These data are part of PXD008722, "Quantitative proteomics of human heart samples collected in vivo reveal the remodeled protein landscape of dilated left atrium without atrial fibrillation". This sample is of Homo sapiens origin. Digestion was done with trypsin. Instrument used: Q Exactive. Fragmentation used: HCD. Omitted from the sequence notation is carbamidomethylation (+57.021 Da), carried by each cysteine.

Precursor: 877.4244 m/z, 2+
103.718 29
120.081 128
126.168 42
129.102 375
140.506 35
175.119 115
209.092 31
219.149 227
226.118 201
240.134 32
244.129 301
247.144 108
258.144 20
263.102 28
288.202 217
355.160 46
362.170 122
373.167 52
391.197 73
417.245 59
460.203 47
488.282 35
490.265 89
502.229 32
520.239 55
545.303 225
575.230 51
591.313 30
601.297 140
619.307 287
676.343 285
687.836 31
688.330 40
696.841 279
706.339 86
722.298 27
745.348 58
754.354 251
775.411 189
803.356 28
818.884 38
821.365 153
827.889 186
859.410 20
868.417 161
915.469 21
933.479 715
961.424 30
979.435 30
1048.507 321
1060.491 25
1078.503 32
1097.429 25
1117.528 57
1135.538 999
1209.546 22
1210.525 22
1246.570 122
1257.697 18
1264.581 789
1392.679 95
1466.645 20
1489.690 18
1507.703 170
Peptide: VFDKESN[Deamidated]GTVMGAELR [secure]
Calculated mass: 1752.8353 Da | Mass error: -0.6 ppm | Matched intensity: 88% | Bonds covered: 14 of 15 | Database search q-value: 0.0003
Assignments:
- 120.081: Imm-F
- 175.119: y1
- 219.149: a2
- 240.134: KE-H2O internal
- 244.129: DK internal
- 247.144: b2
- 258.144: KE internal
- 263.102: FD internal
- 288.202: y2
- 362.170: b3
- 391.197: FDK internal
- 417.245: y3
- 460.203: DKES internal
- 488.282: y4
- 490.265: b4
- 520.239: FDKE internal
- 545.303: y5
- 591.313: a5
- 601.297: b5-H2O
- 619.307: b5
- 676.343: y6
- 687.836: y13-H2O 2+
- 688.330: b6-H2O
- 696.841: y13 2+
- 706.339: b6
- 745.348: y14-H2O 2+
- 754.354: y14 2+
- 775.411: y7
- 803.356: b7-H2O
- 818.884: y15-H2O 2+
- 821.365: b7
- 827.889: y15 2+
- 868.417: p-H2O 2+
- 915.469: y9-H2O
- 933.479: y9
- 961.424: b9-H2O
- 979.435: b9
- 1048.507: y10
- 1060.491: b10-H2O
- 1078.503: b10
- 1117.528: y11-H2O
- 1135.538: y11
- 1209.546: b11
- 1246.570: y12-H2O
- 1264.581: y12
- 1392.679: y13
- 1466.645: b14
- 1489.690: y14-H2O
- 1507.703: y14